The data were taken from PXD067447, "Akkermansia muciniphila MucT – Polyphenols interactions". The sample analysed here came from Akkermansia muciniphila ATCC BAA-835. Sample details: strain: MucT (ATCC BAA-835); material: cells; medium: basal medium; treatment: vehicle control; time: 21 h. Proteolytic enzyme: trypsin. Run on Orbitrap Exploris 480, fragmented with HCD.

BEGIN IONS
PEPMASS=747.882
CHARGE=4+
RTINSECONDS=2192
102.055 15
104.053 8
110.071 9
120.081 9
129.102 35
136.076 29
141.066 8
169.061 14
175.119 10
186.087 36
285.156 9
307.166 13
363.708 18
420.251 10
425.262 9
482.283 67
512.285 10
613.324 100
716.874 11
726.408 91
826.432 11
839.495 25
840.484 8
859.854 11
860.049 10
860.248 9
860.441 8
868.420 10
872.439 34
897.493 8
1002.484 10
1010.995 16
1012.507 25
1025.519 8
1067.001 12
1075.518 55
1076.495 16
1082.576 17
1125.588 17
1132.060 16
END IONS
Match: GQVNLKDAADIKNNFDYGGEILMGHLR
Probability correct: 99%
Also possible: none found
Modified residues: none | Formula: C130H206N38O41S | Theoretical neutral mass: 2987.4923 Da | Explained intensity: 84% | Bond coverage: 16 of 26 | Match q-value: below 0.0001 | Protein: Glutamine amidotransferase class-II (Amuc_0458, B2UNI4) | Location: 97-123 | Precursor neutral mass: 2987.499 Da | Residues the ladder does not order: G1-Q2, N4-L5, K6-A8, A9-D10, N13-D16, H25-L26
Fragment assignments: y5 613.324, y6 726.408, y4 482.283, b20²⁺ 1075.518, b2 186.087, b16²⁺ 872.439, imm Y 136.076, y7 839.495, b10 1012.507, y6²⁺ 363.708, y10 1082.576, b11 1125.588, b19²⁺ 1010.995, b21²⁺ 1132.060, imm E 102.055, b2-NH3 169.061, y5²⁺ 307.166, b20-NH3²⁺ 1067.001, b8 826.432, y15²⁺ 868.420, y1 175.119, b5 512.285, y7²⁺ 420.251, b19-NH3²⁺ 1002.484, imm H 110.071, imm F 120.081, y3 425.262, b3 285.156, imm M 104.053